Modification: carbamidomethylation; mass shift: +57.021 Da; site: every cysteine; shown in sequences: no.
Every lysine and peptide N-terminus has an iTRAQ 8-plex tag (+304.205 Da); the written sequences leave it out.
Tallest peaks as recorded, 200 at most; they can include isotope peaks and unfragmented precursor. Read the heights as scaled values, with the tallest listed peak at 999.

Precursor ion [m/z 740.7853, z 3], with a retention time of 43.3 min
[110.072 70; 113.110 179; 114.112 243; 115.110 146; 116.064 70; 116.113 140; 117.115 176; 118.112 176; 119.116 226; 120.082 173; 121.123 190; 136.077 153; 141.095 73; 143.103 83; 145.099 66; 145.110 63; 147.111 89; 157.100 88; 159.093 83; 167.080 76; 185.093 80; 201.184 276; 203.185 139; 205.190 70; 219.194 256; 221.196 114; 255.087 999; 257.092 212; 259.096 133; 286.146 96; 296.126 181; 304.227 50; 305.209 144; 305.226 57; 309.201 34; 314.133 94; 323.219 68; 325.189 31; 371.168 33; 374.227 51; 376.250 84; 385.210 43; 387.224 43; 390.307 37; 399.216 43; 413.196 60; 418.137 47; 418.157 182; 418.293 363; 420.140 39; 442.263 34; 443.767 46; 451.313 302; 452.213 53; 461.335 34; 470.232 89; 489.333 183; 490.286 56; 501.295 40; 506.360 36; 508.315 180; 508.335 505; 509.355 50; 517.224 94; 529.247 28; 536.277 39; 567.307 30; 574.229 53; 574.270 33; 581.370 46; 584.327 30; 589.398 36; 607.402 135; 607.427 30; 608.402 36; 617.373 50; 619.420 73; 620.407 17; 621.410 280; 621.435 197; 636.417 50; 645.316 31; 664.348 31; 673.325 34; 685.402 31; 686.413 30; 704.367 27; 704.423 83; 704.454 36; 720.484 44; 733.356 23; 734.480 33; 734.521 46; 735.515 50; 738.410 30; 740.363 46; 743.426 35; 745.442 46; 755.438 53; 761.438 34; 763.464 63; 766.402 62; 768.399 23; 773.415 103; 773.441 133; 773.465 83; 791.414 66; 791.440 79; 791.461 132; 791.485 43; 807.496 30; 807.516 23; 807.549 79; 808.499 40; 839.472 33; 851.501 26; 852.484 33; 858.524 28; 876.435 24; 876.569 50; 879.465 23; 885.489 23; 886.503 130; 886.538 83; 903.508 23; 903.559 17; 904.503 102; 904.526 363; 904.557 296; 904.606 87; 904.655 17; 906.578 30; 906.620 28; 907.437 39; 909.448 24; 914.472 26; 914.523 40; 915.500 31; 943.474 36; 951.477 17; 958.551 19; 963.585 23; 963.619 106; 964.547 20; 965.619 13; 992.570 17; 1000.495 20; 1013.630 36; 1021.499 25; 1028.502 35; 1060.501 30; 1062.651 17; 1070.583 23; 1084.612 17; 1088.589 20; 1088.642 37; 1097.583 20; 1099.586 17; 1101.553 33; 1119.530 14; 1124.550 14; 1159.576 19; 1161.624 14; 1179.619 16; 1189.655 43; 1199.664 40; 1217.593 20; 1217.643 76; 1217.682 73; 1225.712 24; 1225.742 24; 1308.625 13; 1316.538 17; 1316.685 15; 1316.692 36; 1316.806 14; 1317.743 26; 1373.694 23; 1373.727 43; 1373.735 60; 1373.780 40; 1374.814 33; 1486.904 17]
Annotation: 451.313 (y1 +K) | 508.335 (y2 +G) | 621.435 (y3 +I) | 734.521 (y4 +I) | 904.606 (y6 +GL) | 1316.806 (y10) | 418.293 (b1 +L) | 489.333 (b2 +A) | 704.423 (b4 +QS) | 791.461 (b5 +S) | 904.526 (b6 +L) | 1088.642 (b8 +PS) | 1217.682 (b9 +E) | 1373.780 (b11 +VG) | 773.441 (b5-H2O) | 886.538 (b6-H2O) | 1199.664 (b9-H2O) | 390.307 (a1) | 461.335 (a2) | 589.398 (a3) | 763.464 (a5) | 314.133 (internal PSE) | 385.210 (internal SSLP) | 305.209 (cleaved tag) | 113.110 (reporter) | 114.112 (reporter) | 115.110 (reporter) | 116.113 (reporter) | 117.115 (reporter) | 118.112 (reporter) | 119.116 (reporter)
Candidate: LAQSSLPSEVGLIIGK - 0.99
Modified residues: only the fixed ones
Monoisotopic mass: 2219.3350 Da
Precursor mass error: -0.4 ppm
Intensity explained: 31%
Bonds covered: 13 of 15
Measured neutral mass: 2219.334 Da

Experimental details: The sample comes from Arachis hypogaea. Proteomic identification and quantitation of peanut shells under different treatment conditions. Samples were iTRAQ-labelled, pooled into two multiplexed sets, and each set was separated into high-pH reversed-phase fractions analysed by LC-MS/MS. Conditions of this sample: run type: fraction series; material: shell; extract: high-pH reversed-phase peptide fraction; itraq channels: mixed treatment conditions. Proteolysis: trypsin. The peptides were measured on TripleTOF 5600.